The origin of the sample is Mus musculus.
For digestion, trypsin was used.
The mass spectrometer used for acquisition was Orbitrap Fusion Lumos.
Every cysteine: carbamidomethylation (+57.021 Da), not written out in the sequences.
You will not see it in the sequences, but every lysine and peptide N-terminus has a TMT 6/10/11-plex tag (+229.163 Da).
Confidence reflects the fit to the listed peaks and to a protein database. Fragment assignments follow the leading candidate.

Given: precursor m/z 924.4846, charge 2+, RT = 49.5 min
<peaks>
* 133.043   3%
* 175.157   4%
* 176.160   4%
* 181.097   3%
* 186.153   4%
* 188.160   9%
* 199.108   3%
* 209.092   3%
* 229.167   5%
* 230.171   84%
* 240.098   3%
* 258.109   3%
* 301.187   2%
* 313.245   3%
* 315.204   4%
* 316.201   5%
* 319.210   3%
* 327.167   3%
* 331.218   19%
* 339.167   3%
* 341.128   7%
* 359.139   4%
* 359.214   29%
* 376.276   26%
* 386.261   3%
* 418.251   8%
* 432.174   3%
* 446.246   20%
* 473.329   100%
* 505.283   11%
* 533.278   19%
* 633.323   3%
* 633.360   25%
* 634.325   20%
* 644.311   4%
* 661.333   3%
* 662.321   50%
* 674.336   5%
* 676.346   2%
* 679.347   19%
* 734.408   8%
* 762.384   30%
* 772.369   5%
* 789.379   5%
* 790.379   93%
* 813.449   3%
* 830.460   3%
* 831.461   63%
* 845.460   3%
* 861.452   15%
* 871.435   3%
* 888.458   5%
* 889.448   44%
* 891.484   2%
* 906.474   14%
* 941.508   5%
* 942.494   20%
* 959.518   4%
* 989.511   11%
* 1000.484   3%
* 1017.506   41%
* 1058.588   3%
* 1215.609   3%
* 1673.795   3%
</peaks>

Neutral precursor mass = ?
1846.955 Da, i.e. (m/z − 1.00728) × 2.

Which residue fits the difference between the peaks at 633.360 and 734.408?
Gap 101.048: threonine (T), residue mass 101.048.

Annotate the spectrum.
133.043 [imm. C(cam)] | 181.097 [internal PT-H2O] | 199.108 [internal PT] | 230.171 [whole tag] | 240.098 [internal EQ-H2O] | 258.109 [internal EQ] | 327.167 [internal QPT] | 331.218 [a1] | 341.128 [internal PTC-H2O] | 359.139 [internal PTC] | 359.214 [b1] | 376.276 [y1] | 418.251 [a2] | 432.174 [internal SSEQ] | 446.246 [b2] | 473.329 [y2] | 505.283 [a3] | 533.278 [b3] | 633.360 [y3] | 634.325 [a4] | 644.311 [b4-H2O] | 662.321 [b4] | 734.408 [y4] | 762.384 [a5] | 772.369 [b5-H2O] | 790.379 [b5] | 813.449 [y5-H2O] | 831.461 [y5] | 861.452 [a6] | 871.435 [b6-H2O] | 889.448 [b6] | 941.508 [y6-H2O] | 942.494 [y6-NH3] | 959.518 [y6] | 989.511 [a7] | 1000.484 [b7-NH3] | 1017.506 [b7] | 1058.588 [y7] | 1215.609 [b9]

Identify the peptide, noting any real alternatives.
1. ESSEQVQPTCPK - near certain

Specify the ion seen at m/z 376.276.
m/z 376.276 is identified as y1, representing the last residue (K), charge 1+.

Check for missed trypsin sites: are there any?
None were missed.

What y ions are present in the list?
y1, y2, y3, y4, y5, y6 and y7.